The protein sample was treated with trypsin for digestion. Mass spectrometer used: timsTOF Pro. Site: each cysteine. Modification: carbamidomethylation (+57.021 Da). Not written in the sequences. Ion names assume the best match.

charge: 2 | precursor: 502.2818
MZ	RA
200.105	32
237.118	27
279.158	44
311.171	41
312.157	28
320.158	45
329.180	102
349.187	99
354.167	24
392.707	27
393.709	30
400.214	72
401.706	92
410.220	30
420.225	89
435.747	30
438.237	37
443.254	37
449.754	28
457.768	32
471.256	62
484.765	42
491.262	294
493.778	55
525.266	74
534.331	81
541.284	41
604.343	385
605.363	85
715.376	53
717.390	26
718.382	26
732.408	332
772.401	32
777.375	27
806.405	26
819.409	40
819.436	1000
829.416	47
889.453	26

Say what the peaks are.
{"y3 +AMK": 349.187, "y4 +A": 420.225, "y5 +A": 491.262, "y6 +L": 604.343, "y7 +Q": 732.408, "y8 +S": 819.436, "y8++": 410.220, "b4": 400.214, "y7-NH3": 715.376, "y8-NH3++": 401.706, "internal LSQ-H2O": 311.171, "internal LSQ": 329.180}

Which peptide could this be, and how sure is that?
ALSQLAAAMK (very strong)